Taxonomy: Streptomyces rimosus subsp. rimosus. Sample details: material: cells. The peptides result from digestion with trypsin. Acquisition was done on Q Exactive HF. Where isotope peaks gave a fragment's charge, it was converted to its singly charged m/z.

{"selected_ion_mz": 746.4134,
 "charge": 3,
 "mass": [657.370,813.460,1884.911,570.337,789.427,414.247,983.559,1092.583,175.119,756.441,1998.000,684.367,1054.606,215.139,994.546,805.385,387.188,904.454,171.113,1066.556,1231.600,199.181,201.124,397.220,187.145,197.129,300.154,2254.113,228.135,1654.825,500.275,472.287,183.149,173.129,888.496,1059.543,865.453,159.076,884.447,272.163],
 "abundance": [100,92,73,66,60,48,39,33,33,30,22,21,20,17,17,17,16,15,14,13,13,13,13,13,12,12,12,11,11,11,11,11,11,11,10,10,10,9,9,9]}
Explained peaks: b2 (159.076), internal VA (171.113), internal VT-28 (173.129), y1 (175.119), internal VP (197.129), internal VT (201.124), internal QV (228.135), b3 (272.163), internal ALD (300.154), b4 (387.188), y4-17 (397.220), y4 (414.247), b5 (500.275), y6 (570.337), y7 (657.370), y8 (756.441), y9 (813.460), b9 (884.447), y11 (983.559), y12 (1054.606), b11-18 (1066.556)
Assignment: SALDLAGQQVTVAGLGVSGVPAAR - 0.99
Modifications: none; Formula: C96H165N29O32; Monoisotopic mass: 2236.2175 Da; Error: +0.4 ppm; Intensity explained: 60%; Bonds covered: 13 of 23; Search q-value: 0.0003; Protein match: UDP-N-acetylmuramoylalanine--D-glutamate ligase (murD, A0ABY3Z8A0); Organism: Streptomyces rimosus; Observed mass: 2236.218 Da